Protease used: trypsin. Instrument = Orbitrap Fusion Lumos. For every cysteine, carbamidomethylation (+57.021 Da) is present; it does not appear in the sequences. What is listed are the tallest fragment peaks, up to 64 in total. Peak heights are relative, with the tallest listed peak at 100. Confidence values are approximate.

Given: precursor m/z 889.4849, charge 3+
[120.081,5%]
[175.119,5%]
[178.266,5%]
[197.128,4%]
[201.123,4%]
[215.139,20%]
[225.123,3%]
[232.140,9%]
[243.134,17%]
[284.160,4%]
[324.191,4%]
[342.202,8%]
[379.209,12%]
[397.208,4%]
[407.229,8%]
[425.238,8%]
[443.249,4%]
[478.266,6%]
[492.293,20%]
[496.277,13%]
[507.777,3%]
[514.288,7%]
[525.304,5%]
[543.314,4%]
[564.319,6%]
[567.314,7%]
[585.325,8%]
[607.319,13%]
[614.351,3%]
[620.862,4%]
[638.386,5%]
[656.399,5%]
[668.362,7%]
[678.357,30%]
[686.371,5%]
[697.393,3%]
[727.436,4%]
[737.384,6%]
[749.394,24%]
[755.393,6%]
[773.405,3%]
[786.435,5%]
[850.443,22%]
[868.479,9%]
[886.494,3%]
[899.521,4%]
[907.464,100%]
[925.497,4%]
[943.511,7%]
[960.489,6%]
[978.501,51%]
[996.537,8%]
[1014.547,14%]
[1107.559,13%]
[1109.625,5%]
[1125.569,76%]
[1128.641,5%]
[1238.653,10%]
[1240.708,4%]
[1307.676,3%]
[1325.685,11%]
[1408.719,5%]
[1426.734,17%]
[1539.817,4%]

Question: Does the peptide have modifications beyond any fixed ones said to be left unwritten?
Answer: No modifications to list.

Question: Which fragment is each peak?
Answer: 175.119 is y1 +R, 232.140 is y2 +G, 379.209 is y3 +F, 492.293 is y4 +I, 607.319 is y5 +D, 678.357 is y6 +A, 749.394 is y7 +A, 850.443 is y8 +T, 907.464 is y9 +G, 978.501 is y10 +A, 1125.569 is y11 +F, 1238.653 is y12 +I, 1325.685 is y13 +S, 1426.734 is y14 +T, 1539.817 is y15 +I, 243.134 is b2 +EI, 342.202 is b3 +V, 443.249 is b4 +T, 514.288 is b5 +A, 585.325 is b6 +A, 686.371 is b7 +T, 773.405 is b8 +S, 886.494 is b9 +L, 943.511 is b10 +G, 1014.547 is b11 +A, 1240.708 is b13 +LI, 960.489 is y10-18, 1107.559 is y11-18, 1307.676 is y13-18, 1408.719 is y14-18, 225.123 is b2-18, 324.191 is b3-18, 425.238 is b4-18, 496.277 is b5-18, 567.314 is b6-18, 668.362 is b7-18, 755.393 is b8-18, 868.479 is b9-18, 925.497 is b10-18, 996.537 is b11-18, 1109.625 is b12-18, 215.139 is a2, 201.123 is int(VT), 120.081 is immonium F

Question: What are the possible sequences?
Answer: EIVTAATSLGALITSIFAGTAADIFGR
How sure: very strong, 99%
Other possibilities: none found

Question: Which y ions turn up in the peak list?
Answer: y1, y2, y3, y4, y5, y6, y7, y8, y9, y10, y11, y12, y13, y14 and y15.

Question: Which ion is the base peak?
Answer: The ion at m/z 907.464 is y9, corresponding to the last 9 residues (GTAADIFGR), charge 1+.

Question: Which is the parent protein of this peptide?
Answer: Myo-inositol transporter 1 (ITR1, P30605), residues 129 to 155.

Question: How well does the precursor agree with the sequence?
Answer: The mass error is +0.1 ppm, as the calculated m/z is 889.4848.